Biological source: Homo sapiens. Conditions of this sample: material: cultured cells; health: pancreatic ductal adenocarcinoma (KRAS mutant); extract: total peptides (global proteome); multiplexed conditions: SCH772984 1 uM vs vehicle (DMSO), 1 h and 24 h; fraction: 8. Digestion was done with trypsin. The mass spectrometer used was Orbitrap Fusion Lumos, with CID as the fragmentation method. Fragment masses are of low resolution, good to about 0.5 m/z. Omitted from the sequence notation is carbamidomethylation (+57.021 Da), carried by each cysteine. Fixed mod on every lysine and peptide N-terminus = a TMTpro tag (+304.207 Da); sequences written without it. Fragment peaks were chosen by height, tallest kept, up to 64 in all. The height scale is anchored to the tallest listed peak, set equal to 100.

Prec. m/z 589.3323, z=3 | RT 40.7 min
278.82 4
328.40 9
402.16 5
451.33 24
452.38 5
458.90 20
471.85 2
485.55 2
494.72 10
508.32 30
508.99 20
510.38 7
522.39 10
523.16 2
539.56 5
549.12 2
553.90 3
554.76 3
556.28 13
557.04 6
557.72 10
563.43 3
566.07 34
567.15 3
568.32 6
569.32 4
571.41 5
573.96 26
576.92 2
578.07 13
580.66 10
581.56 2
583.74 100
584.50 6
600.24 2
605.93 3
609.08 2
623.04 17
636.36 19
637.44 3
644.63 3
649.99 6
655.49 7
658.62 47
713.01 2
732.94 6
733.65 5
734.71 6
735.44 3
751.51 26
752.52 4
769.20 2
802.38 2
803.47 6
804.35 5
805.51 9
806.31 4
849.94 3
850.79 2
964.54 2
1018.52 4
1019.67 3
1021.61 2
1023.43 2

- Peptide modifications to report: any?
  No modifications to list.

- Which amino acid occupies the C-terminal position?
  K = lysine.

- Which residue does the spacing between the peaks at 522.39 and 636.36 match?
  It works out to 113.97, which fits asparagine (N) (residue mass 114.04).

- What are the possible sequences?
  NHVFNVDNAK, 0.99

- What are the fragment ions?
  b3^2 at 328.40, y1 at 451.33, y1 13C at 452.38, b5^2 at 458.90, b6^2 at 508.32, y2 at 522.39, b2 or y7^2 at 556.28, b7^2 at 566.07, parent-18^3 at 583.74, y8^2 at 605.93, b8^2 at 623.04, y3 at 636.36, b3 at 655.49, b9^2 at 658.62, y4 at 751.51, y4 13C at 752.52, b4 at 802.38, y6 at 964.54

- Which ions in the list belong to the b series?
  b3, b4, b5, b6, b7, b8 and b9.

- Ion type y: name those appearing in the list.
  y1, y2, y3, y4, y6 and y8.

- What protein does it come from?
  Serine/threonine-protein kinase SMG1 (SMG1, Q96Q15), residues 599 to 608.